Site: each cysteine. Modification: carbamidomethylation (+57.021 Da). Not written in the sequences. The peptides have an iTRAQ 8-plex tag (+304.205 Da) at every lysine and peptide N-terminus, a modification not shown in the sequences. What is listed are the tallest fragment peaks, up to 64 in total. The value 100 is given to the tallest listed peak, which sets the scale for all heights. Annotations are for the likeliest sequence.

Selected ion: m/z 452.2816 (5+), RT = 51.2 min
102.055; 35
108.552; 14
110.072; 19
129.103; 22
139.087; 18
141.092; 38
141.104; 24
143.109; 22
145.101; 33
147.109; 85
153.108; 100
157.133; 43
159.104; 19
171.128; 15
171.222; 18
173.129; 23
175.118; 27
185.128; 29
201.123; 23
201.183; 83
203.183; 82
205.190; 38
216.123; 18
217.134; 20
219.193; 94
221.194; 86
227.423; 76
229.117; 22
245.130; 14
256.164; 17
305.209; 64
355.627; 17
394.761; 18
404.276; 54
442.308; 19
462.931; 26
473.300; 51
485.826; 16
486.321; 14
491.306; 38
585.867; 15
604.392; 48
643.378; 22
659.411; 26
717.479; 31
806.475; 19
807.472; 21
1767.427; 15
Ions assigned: 102.055 -> immonium E; 305.209 -> cleaved tag; 404.276 -> b1; 442.308 -> y2++; 473.300 -> b2-H2O; 485.826 -> y3++; 491.306 -> b2; 585.867 -> y5++; 604.392 -> b3; 643.378 -> y6++; 717.479 -> b4
Matches: {"VSILAAIDEASKK": "high"}
Mods: only the fixed ones
Molecular formula: C80[13C]21H177N24[15N]3O29
Error: -4.6 ppm
Explained intensity: 24%
Bond coverage: 8 of 12
Measured neutral mass: 2256.372 Da
Residues whose order the peaks leave open: A5-I7, E9-A10

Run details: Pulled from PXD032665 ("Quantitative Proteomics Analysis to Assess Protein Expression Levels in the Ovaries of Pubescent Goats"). In terms of species, the sample is from Capra hircus. The sample: strain: Anhui white goat; material: ovary; itraq mix: prepubertal and pubertal ovaries. The peptides come from proteins digested with trypsin. Mass spectrometer used: Q Exactive HF.